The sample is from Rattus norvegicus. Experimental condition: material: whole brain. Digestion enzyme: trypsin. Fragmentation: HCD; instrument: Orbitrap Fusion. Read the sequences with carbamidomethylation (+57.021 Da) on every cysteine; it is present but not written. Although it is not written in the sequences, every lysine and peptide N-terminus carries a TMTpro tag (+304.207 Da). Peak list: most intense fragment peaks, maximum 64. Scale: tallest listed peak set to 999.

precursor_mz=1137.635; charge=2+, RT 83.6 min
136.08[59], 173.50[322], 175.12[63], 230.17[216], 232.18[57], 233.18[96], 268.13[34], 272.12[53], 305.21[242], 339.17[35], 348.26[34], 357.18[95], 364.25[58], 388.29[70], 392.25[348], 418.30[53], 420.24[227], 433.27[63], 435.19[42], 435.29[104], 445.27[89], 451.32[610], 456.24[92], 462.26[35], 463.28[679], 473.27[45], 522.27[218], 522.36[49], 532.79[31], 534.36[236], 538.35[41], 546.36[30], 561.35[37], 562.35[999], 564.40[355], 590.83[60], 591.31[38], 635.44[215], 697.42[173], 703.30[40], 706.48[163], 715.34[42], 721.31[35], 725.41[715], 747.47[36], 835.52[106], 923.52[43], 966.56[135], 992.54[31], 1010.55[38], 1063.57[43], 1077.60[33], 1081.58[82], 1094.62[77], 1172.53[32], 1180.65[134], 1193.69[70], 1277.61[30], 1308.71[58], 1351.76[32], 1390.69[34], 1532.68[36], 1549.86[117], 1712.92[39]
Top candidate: SAVYPTSAVQMEAALK, 0.99
Mods: only the fixed ones
Elemental formula: C89[13C]14H170N20[15N]4O30S
Calculated monoisotopic mass: 2273.2586 Da
Bond coverage: 14 of 15
Source protein: Mitochondrial peptide methionine sulfoxide reductase (Msra, Q923M1)
Location: 157-172
Measured neutral mass: 2273.255 Da
Order not fixed by the main ion series: P5-T6
Peak identities: y1 451.32, y2 564.40, y3 635.44, y4 706.48, y5 835.52, y6 966.56, y7 1094.62, y8 1193.69, y10 1351.76, y12 1549.86, y13 1712.92, b1 392.25, b2 463.28, b3 562.35, b4 725.41, b6 923.52, b7 1010.55, b8 1081.58, b9 1180.65, b10 1308.71, y7-NH3 1077.60, b2-H2O 445.27, b7-H2O 992.54, b8-H2O 1063.57, a1 364.25, a2 435.29, a3 534.36, a4 697.42, int. EAA 272.12, int. PTSA 357.18, int. PTSAV 456.24, imm(Y) 136.08, cleaved tag 305.21